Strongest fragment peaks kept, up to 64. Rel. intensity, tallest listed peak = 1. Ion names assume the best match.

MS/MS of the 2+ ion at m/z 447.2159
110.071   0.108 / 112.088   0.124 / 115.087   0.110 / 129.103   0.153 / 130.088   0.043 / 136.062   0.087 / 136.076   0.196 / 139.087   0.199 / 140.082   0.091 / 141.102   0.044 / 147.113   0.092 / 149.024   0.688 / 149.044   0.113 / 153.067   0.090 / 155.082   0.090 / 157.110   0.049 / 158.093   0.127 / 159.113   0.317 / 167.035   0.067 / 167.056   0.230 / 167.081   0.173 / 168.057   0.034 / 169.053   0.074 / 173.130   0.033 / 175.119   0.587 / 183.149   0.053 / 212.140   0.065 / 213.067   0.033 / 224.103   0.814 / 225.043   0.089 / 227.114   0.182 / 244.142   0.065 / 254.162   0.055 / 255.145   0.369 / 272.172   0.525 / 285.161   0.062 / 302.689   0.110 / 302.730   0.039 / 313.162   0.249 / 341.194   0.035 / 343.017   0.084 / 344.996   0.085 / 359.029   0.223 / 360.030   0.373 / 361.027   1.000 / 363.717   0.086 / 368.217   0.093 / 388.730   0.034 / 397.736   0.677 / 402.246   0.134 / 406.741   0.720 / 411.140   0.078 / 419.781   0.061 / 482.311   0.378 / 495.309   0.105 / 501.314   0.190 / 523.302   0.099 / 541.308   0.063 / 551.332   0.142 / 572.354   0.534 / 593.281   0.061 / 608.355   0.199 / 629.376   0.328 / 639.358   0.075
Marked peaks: 224.103 b3-H3PO4+ | 175.119 y1+ | 572.354 y5+ | 629.376 y6+ | 501.314 y4+ | 167.081 b2-H3PO4+ | 402.246 y3+ | 158.093 y1-NH3+ | 112.088 immonium R-NH3 | 363.717 y7++ | 157.110 y1-H2O+
Putative IDs:
- S[Phospho]PGAVNLR (0.99)
Chemical formula: C34H61N12O14P | Mass error: +0.5 ppm | Bonds covered: 6 of 7 | From protein: Serine/threonine-protein kinase (camk-4, V5IPS5) | Position in protein: 479-486 | Measured neutral mass: 892.417 Da

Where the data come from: Source organism: Neurospora crassa. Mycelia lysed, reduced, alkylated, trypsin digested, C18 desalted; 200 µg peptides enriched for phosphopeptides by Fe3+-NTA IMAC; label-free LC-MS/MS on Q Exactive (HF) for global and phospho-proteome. Conditions of this sample: strain: FGSC 2489; genotype: wild type; medium: Vogel's salts, pre-grown on 2% sucrose; treatment: D-glucose; dose: 2 mM; time: 2 minute; extract: IMAC phosphopeptide enrichment. Enzyme: trypsin.